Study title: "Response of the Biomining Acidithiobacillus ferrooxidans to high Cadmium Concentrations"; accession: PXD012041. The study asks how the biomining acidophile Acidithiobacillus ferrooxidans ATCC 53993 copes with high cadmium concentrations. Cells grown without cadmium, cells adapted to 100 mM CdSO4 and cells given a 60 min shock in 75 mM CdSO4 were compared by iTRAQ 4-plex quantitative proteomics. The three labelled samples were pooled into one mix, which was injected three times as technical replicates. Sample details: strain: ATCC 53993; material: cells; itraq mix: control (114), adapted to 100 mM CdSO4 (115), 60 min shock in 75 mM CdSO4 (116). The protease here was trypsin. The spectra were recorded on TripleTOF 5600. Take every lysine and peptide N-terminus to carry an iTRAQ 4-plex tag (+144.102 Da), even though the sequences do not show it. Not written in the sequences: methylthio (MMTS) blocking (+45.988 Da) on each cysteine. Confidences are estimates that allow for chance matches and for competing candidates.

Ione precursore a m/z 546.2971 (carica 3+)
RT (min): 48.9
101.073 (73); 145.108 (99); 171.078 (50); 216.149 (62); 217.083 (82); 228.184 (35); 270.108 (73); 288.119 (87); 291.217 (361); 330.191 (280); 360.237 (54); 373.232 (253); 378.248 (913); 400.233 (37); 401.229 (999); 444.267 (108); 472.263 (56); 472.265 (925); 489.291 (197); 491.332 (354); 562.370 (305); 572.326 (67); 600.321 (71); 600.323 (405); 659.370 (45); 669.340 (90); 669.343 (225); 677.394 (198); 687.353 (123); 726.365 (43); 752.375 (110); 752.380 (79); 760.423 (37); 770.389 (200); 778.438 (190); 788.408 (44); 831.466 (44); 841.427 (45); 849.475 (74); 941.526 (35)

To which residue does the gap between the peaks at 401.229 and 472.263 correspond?
The gap is 71.034, which matches alanine (A), residue mass 71.037.

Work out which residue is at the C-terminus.
Lysine, i.e. K.

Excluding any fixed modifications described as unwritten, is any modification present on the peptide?
Negative.

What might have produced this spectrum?
ANAAQSTATDALSK (very strong, 99%)

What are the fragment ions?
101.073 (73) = imm. Q; 145.108 (99) = cleaved tag; 171.078 (50) = ?; 216.149 (62) = b1; 217.083 (82) = internal TD; 228.184 (35) = ?; 270.108 (73) = internal ATD-H2O; 288.119 (87) = internal ATD; 291.217 (361) = y1; 330.191 (280) = b2; 360.237 (54) = y2-H2O; 373.232 (253) = a3; 378.248 (913) = y2; 400.233 (37) = ?; 401.229 (999) = b3; 444.267 (108) = a4; 472.263 (56) = b4; 472.265 (925) = ?; 489.291 (197) = ?; 491.332 (354) = y3; 562.370 (305) = y4; 572.326 (67) = a5; 600.321 (71) = ?; 600.323 (405) = b5; 659.370 (45) = ?; 669.340 (90) = ?; 669.343 (225) = b6-H2O; 677.394 (198) = y5; 687.353 (123) = b6; 726.365 (43) = ?; 752.375 (110) = ?; 752.380 (79) = ?; 760.423 (37) = y6-H2O; 770.389 (200) = b7-H2O; 778.438 (190) = y6; 788.408 (44) = b7; 831.466 (44) = y7-H2O; 841.427 (45) = b8-H2O; 849.475 (74) = y7; 941.526 (35) = ?

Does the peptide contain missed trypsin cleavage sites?
Zero missed sites.